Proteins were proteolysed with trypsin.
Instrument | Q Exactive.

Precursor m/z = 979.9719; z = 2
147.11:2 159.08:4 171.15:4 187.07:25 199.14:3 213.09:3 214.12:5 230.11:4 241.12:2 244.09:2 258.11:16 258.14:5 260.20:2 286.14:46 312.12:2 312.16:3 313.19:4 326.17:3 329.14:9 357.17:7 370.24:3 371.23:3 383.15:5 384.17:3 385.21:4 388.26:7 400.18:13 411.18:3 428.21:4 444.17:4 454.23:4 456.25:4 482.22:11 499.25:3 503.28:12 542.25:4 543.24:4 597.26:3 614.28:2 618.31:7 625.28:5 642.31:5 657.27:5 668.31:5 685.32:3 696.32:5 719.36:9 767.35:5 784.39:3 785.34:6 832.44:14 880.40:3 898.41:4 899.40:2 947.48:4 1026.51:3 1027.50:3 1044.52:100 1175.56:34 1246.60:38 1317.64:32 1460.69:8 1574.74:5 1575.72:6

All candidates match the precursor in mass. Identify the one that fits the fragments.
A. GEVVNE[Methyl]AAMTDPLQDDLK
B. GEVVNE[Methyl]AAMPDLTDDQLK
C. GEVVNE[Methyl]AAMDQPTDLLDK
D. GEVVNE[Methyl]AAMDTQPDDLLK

Final answer: B, GEVVNE[Methyl]AAMPDLTDDQLK.

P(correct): 0.90
Peaks accounted for: 147.11 is y1 | 260.20 is y2 | 388.26 is y3 | 503.28 is y4 | 618.31 is y5 | 719.36 is y6 | 832.44 is y7 | 947.48 is y8 | 1044.52 is y9 | 1175.56 is y10 | 1246.60 is y11 | 1317.64 is y12 | 1460.69 is y13 | 1574.74 is y14 | 187.07 is b2 | 286.14 is b3 | 385.21 is b4 | 499.25 is b5 | 642.31 is b6 | 784.39 is b8 | 370.24 is y3-H2O | 371.23 is y3-NH3 | 1026.51 is y9-H2O | 1027.50 is y9-NH3 | 482.22 is b5-NH3 | 625.28 is b6-NH3 | 696.32 is b7-NH3 | 159.08 is a2 | 258.14 is a3 | 171.15 is internal VV-CO | 199.14 is internal VV | 213.09 is internal PD | 214.12 is internal VN | 230.11 is internal NE[Methyl]-CO | 244.09 is internal DQ | 258.11 is internal NE[Methyl] | 313.19 is internal VVN | 326.17 is internal PDL | 329.14 is internal NE[Methyl]A | 357.17 is internal VNE[Methyl] | 400.18 is internal NE[Methyl]AA | 456.25 is internal VVNE[Methyl] | 657.27 is internal PDLTDD